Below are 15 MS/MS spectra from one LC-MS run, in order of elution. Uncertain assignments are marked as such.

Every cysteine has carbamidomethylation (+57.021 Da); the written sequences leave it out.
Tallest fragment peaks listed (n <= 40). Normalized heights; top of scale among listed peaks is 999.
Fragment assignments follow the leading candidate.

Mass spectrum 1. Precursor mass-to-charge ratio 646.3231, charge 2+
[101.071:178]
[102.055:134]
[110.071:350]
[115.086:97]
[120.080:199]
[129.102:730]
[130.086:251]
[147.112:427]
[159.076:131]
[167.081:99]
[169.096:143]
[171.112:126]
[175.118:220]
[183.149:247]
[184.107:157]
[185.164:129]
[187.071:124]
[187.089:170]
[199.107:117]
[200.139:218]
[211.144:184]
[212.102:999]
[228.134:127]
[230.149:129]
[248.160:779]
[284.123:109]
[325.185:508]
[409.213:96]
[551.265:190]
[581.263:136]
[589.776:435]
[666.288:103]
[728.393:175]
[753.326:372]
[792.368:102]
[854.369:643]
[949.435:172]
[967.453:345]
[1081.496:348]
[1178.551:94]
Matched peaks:
y1 +K 147.112
y2 +T 248.160
y5 +STD 551.265
y6 +D 666.288
y7 +S 753.326
y8 +T 854.369
y9 +L 967.453
y10 +N 1081.496
y11 +P 1178.551
y11^2 589.776
b2 +IP 211.144
b3 +N 325.185
y1-18 129.102
y1-17 130.086
y2-18 230.149
y9-18 949.435
y11-17^2 581.263
a2 183.149
int PN-28 184.107
int NL-28 200.139
int PN 212.102
int NL 228.134
Matches: {"IPNLTSDSTDTK": "75%"}

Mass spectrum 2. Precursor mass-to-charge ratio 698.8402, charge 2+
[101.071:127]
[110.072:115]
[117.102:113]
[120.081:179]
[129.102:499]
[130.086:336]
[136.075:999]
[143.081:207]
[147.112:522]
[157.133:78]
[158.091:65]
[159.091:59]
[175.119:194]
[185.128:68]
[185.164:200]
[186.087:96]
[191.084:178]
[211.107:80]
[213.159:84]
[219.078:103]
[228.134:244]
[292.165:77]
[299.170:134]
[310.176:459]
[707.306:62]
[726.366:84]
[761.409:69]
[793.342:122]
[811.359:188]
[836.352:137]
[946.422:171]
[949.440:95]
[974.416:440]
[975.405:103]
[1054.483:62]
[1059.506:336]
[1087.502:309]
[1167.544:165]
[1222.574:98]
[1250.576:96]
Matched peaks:
y1 +R 175.119
y7 761.409
b2 +M[Oxidation]A 219.078
y1-17 158.091
a2 191.084
Matches: {"M[Oxidation]ADSTITVSAIDR picked at isotope +1": "25%"}

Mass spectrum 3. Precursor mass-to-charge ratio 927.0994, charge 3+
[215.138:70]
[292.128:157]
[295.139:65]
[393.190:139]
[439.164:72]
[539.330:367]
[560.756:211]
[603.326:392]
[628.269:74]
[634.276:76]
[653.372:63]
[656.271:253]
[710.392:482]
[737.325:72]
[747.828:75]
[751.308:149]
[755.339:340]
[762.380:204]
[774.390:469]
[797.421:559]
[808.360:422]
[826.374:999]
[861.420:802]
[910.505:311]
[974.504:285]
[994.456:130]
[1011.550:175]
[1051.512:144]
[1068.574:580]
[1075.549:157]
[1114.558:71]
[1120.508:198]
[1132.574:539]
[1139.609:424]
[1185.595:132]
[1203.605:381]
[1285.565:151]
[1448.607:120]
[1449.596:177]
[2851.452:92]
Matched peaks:
y3 +AM[Oxidation]R 393.190
y5 +PL 603.326
y7 +GN 774.390
y8 +S 861.420
y9 +L 974.504
y10 +T 1075.549
y11 +G 1132.574
y12 +A 1203.605
b13 1448.607
y5-64 539.330
y6-64 653.372
y7-64 710.392
y8-64 797.421
y9-64 910.505
y10-64 1011.550
y11-64 1068.574
y11-18 1114.558
y12-64 1139.609
y12-18 1185.595
b12-18^2 634.276
a2 215.138
int GSMY 439.164
Matches: {"EIM[Dioxidation]EHVAPAGSMYQAGTLSGNPLAM[Oxidation]R": "20%", "EIMEHVAPAGSM[Dioxidation]YQAGTLSGNPLAM[Oxidation]R": "15%"}
Too few site-determining ions to place the modification firmly.

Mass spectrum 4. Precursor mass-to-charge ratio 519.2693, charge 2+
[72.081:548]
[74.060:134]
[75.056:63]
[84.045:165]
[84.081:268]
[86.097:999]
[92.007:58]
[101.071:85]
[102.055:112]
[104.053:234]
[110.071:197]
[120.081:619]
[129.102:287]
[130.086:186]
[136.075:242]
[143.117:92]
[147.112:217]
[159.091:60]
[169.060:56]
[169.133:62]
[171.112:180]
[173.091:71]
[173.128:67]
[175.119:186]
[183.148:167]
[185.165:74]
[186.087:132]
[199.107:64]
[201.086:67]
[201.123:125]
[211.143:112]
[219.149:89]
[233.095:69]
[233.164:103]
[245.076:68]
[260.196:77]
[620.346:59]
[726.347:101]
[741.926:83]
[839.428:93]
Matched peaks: nothing assigned
Matches: unidentified

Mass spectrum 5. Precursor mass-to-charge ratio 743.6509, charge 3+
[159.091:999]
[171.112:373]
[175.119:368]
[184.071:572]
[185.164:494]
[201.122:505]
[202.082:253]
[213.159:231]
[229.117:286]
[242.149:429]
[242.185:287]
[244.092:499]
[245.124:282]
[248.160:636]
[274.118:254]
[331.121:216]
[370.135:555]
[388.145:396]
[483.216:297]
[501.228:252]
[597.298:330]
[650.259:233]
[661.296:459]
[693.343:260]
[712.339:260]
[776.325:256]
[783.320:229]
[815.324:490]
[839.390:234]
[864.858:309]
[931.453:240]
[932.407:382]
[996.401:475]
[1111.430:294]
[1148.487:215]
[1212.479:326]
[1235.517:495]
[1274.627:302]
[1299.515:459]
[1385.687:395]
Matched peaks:
y2 +SK[Methyl] 248.160
y5 +HM[Oxidation]E 661.296
y6 +D 776.325
y8 +GY 996.401
y9 +D 1111.430
y10 +T 1212.479
y11 +S 1299.515
y11^2 650.259
y14^2 +GSW 815.324
y15^2 +V 864.858
b3 +GSG 202.082
b5 +AD 388.145
b6 +I 501.228
y5-64 597.298
y8-64 932.407
y10-64 1148.487
y11-64 1235.517
b3-18 184.071
b5-18 370.135
b6-18 483.216
int IV-28 185.164
int DI-28 201.122
int IV 213.159
int DI 229.117
int GAD 244.092
int SW 274.118
int SGAD 331.121
imm. W 159.091
Matches: {"GSGADIVGSWSTDGYDHM[Oxidation]ESK[Methyl]": "55%", "GSGADIVGSWSTDGYDHM[Oxidation]E[Methyl]SK": "20%"}
Too few site-determining ions to place the modification firmly.

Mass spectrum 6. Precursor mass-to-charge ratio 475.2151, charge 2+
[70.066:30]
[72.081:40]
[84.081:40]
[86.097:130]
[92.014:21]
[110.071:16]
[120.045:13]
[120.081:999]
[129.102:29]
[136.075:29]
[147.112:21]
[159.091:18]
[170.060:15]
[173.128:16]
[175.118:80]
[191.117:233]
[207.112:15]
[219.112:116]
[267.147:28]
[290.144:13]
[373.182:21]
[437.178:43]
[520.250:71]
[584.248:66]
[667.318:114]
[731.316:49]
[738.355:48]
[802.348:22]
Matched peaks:
y1 +R 175.118
y2 +D 290.144
y3 +M[Oxidation] 437.178
y4 +F 584.248
y5 +F 731.316
y6 +A 802.348
b2 +FA 219.112
y3-64 373.182
y4-64 520.250
y5-64 667.318
y6-64 738.355
a2 191.117
imm. F 120.081
Matches: {"FAFFM[Oxidation]DR": "99%"}

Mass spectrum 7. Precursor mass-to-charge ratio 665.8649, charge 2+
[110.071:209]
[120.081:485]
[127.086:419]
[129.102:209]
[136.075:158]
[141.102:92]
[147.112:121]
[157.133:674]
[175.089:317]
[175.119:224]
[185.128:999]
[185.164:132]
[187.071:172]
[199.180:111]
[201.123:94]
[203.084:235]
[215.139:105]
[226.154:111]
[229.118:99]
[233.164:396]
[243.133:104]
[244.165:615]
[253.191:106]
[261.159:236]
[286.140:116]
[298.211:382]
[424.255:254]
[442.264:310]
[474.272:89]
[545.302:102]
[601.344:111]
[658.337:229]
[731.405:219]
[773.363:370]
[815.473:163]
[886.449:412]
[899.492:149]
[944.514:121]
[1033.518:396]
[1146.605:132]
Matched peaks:
y1 +R 175.119
y7 601.344
y9 +TL 815.473
y10 +E 944.514
b2 +EG 187.071
b3 +V 286.140
Matches: {"EGVVETLAAAAAAR picked at isotope +2": "80%"}

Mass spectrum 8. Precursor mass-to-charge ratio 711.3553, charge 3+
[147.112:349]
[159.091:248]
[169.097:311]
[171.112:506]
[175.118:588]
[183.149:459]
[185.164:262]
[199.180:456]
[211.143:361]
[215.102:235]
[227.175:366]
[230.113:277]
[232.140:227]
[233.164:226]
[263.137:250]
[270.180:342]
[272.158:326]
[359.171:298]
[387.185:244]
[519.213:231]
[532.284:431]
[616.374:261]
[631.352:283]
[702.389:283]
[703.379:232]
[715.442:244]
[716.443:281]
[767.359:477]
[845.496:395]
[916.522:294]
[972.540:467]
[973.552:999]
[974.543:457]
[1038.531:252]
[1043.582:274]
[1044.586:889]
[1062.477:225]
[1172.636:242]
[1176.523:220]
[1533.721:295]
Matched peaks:
y1 +R 175.118
y9 1062.477
y10 +N 1176.523
y13 +PLF 1533.721
y13^2 767.359
b2 +VD 215.102
imm. W 159.091
Matches: {"VDTGLIPLFNGGP[Oxidation]GEKWCR": "25%", "VDTGLIPLFNGGPGEKW[Oxidation]CR": "10%"}
Too few site-determining ions to place the modification firmly.

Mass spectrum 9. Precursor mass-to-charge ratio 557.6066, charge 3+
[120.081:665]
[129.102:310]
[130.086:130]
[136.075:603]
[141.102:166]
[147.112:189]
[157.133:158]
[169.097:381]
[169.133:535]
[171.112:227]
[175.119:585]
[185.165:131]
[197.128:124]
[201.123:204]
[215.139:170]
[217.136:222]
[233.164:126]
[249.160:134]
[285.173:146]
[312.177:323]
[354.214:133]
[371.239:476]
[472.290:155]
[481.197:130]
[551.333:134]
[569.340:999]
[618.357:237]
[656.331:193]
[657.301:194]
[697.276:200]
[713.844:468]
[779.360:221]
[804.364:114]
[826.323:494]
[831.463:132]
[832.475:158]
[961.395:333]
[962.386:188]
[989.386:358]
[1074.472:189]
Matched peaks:
y1 +R 175.119
y3 +PV 371.239
y4 +T 472.290
y5 +P 569.340
y5^2 285.173
y11^2 656.331
y12^2 +D 713.844
y13^2 +M 779.360
b7 826.323
b8 +Y 989.386
y3-17 354.214
y5-18 551.333
a2 217.136
a8 961.395
int PV-28 169.133
int PV 197.128
int SI 201.123
imm. Y 136.075
Matches: {"LMDSIDEYIPTPVR, carrying a sodium ion in place of a proton (+21.982 Da) at an undetermined site": "90%"}

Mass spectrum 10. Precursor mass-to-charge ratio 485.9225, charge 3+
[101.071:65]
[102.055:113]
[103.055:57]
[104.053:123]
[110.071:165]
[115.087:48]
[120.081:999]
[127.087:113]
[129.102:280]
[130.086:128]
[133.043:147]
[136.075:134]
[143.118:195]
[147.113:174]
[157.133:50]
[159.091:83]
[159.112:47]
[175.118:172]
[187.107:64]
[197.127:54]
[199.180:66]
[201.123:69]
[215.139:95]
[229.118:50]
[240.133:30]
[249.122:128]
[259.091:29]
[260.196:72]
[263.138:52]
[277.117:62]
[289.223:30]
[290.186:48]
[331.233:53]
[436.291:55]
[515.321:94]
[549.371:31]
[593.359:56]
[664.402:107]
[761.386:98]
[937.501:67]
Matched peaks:
y1 +K 147.113
y2 +K[Methyl] 289.223
y3 +F 436.291
y4 +L 549.371
y5 +D 664.402
b2 +FE 277.117
y1-18 129.102
y1-17 130.086
a2 249.122
imm. E 102.055
imm. F 120.081
imm. C(cam) 133.043
Matches: {"FEELCIDLFK[Methyl]K": "90%"}

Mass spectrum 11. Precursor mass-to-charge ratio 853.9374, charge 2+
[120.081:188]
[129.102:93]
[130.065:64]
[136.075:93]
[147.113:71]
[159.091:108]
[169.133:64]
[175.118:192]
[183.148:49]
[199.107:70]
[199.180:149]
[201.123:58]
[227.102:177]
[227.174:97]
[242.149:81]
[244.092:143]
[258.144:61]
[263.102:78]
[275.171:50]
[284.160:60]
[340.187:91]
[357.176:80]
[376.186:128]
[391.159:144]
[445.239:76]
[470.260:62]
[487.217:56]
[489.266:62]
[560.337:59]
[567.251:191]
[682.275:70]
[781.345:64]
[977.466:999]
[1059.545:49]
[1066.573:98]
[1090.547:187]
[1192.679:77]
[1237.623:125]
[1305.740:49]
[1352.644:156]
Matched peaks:
y1 +K 147.113
y2 +Q 275.171
y5 +TAI 560.337
y9 1066.573
y1-18 129.102
y2-17 258.144
imm. Y 136.075
imm. W 159.091
Matches: {"WDPELTEYITAIQK": "85%"}

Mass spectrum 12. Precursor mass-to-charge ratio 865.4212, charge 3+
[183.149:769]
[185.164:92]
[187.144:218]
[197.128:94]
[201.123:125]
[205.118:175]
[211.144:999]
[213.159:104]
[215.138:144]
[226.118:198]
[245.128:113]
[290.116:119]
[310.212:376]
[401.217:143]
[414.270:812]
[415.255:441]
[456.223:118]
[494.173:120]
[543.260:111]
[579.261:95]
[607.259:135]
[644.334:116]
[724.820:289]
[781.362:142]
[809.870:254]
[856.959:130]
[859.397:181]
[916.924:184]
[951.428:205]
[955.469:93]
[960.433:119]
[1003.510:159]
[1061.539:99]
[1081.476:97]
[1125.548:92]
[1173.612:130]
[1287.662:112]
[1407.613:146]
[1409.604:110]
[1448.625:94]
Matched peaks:
y2 +VS 205.118
y4 +PI 415.255
b5 494.173
b6 +I 607.259
b14 1448.625
b14^2 724.820
b15^2 +L 781.362
b16^2 +G 809.870
b17^2 +V 859.397
b18^2 +D 916.924
b19^2 +S 960.433
b19-18^2 951.428
a6 579.261
int PIV 310.212
Matches: {"AAMM[Dioxidation]GITGM[Oxidation]ITHNALGVDSLFPIVS": "20%", "AAM[Dioxidation]MGITGM[Oxidation]ITHNALGVDSLFPIVS": "15%"}
Too few site-determining ions to place the modification firmly.

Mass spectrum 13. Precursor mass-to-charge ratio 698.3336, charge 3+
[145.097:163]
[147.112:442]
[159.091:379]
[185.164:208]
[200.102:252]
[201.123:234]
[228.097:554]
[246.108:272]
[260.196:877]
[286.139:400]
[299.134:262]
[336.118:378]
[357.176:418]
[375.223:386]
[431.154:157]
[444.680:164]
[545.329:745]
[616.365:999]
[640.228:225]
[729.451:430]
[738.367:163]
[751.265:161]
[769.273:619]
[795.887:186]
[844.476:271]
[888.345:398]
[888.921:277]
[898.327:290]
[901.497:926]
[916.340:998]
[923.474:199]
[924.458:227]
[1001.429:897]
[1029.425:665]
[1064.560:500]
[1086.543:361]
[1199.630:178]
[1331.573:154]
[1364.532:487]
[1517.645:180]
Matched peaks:
y1 +K 147.112
y2 +L 260.196
y3 +D 375.223
y5 +GL 545.329
y6 +A 616.365
y7 +L 729.451
y8 +D 844.476
y9 +G 901.497
y10 +Y 1064.560
y13^2 +E[Cation:Na]FI 738.367
y14^2 +D 795.887
y15^2 +W 888.921
b3 +SGT 246.108
b7 769.273
b8 +F 916.340
b9 +I 1029.425
b12 +YGD 1364.532
b3-18 228.097
b4-18 299.134
b7-18 751.265
b8-18 898.327
a8 888.345
a9 1001.429
int GDL 286.139
int YGD 336.118
int GDLA 357.176
imm. W 159.091
Matches: {"SGTAWDEFIYGDLAGLDLK, carrying a sodium ion in place of a proton (+21.982 Da) at an undetermined site": "90%"}

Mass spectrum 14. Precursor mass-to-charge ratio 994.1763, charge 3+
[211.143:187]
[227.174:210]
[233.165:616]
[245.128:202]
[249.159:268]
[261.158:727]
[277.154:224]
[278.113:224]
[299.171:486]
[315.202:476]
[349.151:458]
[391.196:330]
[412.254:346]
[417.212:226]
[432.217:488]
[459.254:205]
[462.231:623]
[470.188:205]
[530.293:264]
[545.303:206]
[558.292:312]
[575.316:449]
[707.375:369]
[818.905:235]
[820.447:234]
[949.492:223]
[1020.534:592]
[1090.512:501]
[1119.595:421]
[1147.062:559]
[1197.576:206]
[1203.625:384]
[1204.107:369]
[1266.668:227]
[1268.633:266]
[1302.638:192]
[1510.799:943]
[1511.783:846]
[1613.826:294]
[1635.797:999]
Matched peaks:
y2 +NK 261.158
y4 +GN 432.217
y5 +L 545.303
y11 1302.638
y14 +PIT 1613.826
y20^2 1090.512
y21^2 +I 1147.062
b2 +IY 277.154
b3 +N 391.196
b4 +A 462.231
b5 +L 575.316
b12 1268.633
b5-17 558.292
a2 249.159
int NAL 299.171
int YNA 349.151
int NALI 412.254
Matches: {"IYNALIIGSGDEVPITCEVQQLLGNNK with a sodium ion in place of a proton (+21.982 Da) (unlocalised)": "40%"}

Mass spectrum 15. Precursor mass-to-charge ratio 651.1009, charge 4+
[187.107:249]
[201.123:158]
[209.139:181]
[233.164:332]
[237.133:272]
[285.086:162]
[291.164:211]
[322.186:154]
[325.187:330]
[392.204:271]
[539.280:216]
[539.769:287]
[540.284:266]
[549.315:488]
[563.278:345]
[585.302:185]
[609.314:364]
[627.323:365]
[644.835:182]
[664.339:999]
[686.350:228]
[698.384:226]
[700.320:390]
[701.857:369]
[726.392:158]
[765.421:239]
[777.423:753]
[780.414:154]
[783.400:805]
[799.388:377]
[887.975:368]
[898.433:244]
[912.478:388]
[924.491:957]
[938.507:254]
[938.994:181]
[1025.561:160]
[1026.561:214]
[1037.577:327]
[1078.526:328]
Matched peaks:
y3 +SGK 291.164
y6 +GSQ 563.278
y15^2 765.421
y18^2 +GGM 887.975
y19^2 +T 938.507
b2 +HV 237.133
b5 +VFG 540.284
b6 +S 627.323
b7 +V 726.392
y2-17 187.107
b6-18 609.314
a2 209.139
Matches: {"HVVFGSVTGGMDVVK[Trimethyl]AIEAVGSQSGK": "30%"}

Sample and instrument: Source organism: Phaeocystis antarctica. Protease: trypsin. Run on Q Exactive.